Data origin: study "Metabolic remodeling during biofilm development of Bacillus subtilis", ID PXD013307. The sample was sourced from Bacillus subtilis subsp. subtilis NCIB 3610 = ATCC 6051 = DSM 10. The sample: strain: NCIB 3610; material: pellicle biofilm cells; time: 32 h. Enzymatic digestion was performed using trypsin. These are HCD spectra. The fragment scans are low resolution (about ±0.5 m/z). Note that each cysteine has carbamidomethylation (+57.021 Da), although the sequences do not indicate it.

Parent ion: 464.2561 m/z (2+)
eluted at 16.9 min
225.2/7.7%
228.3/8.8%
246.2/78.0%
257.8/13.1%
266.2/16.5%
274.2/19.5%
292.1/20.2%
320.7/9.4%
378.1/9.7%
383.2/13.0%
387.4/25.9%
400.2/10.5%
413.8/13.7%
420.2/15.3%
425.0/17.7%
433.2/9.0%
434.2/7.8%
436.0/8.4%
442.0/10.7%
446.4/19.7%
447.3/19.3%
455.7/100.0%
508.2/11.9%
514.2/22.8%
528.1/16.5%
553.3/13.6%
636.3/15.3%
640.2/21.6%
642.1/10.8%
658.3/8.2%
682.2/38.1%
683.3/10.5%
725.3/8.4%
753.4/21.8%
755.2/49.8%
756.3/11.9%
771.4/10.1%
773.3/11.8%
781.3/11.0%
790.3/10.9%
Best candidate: GPHKFDVK (0.99)
PTMs: none | Formula: C43H66N12O11 | Calculated mass: 926.4974 Da | Mass error: +0.3 ppm | Matched intensity: 47% | Bonds covered: 5 of 7 | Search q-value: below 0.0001 | Source protein: Peptidase T (pepT, P55179) | Protein positions: 181-188 | Order not shown by the fragments: G1-P2, F5-D6
Labelled peaks: 246.2 -> y(2) | 508.2 -> y(4) | 636.3 -> y(5) | 773.3 -> y(6) | 387.4 -> y(6)(2+) | 292.1 -> b(3) | 420.2 -> b(4) | 682.2 -> b(6) | 781.3 -> b(7) | 753.4 -> a(7) | 455.7 -> precursor-H2O(2+) | 683.3 -> b(6) iso1